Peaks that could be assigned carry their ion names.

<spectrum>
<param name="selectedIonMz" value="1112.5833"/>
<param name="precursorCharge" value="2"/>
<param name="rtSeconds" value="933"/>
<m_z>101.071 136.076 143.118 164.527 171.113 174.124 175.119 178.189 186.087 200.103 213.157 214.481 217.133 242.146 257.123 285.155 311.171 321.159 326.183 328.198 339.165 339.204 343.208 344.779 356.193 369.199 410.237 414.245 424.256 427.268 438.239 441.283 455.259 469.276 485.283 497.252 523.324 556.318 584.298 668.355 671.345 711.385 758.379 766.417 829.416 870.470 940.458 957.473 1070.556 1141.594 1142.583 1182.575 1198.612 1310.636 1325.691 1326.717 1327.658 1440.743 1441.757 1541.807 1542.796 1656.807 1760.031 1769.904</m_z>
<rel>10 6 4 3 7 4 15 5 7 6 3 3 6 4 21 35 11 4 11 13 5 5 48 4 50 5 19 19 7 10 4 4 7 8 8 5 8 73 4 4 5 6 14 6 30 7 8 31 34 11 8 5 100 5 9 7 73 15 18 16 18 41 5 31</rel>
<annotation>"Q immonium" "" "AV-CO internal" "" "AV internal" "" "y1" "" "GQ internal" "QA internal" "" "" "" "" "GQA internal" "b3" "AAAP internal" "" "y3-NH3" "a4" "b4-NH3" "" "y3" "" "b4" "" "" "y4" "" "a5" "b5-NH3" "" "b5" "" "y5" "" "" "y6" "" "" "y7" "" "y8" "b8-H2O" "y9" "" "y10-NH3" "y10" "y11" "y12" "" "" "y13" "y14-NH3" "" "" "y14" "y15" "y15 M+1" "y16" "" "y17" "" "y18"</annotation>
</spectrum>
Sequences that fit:
- VGQAVLDTLEGALQASDAAAPAR, very strong
PTMs: none
Monoisotopic mass: 2223.1495 Da
Error: +1.1 ppm
Matched intensity: 82%
Observed mass: 2223.152 Da
Order not shown by the fragments: V1-Q3, P21-A22

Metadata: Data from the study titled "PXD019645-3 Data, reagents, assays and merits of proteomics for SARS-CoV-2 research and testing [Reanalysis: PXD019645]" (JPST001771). Digestion was done with trypsin. The measurements were made on Orbitrap Fusion Lumos.